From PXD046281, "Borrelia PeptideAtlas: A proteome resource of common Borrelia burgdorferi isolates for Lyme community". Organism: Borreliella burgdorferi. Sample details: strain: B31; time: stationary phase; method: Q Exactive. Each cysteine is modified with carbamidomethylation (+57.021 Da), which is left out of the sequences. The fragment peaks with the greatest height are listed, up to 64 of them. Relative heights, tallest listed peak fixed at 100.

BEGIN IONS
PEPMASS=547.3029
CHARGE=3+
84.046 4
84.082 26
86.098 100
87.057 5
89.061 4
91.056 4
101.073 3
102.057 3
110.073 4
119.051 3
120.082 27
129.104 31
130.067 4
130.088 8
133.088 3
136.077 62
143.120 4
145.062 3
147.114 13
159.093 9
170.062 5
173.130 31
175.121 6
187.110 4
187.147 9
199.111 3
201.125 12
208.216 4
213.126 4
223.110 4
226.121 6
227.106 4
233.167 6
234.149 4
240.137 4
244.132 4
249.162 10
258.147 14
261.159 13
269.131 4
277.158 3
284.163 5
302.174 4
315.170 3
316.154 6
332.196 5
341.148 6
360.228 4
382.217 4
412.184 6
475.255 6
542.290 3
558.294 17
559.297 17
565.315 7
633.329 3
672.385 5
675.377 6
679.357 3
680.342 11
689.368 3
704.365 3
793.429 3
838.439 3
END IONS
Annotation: 147.11 -> y1+, 261.16 -> y2+, 360.23 -> y3+, 475.26 -> y4+, 675.38 -> y6+, 201.13 -> b2+, 129.10 -> y1-H2O+, 130.09 -> y1-NH3+, 244.13 -> y2-NH3+, 173.13 -> a2+, 249.16 -> YI-CO internal, 277.16 -> YI internal, 316.15 -> ISN[Deamidated] internal, 84.05 -> immonium E-H2O, 84.08 -> immonium K-NH3, 86.10 -> immonium L/I, 87.06 -> immonium N, 102.06 -> immonium E, 120.08 -> immonium F, 136.08 -> immonium Y
Potential peptides: {"SLFYIVELISN[Deamidated]VNK": 0.98}
Modifications: deamidation on N11; Chemical formula: C77H122N16O23; Error: -0.0 ppm; Explained intensity: 62%; Bond coverage: 6 of 13; Neutral mass: 1638.887 Da; Residues whose order the peaks leave open: S1-L2, F3-L8, I9-S10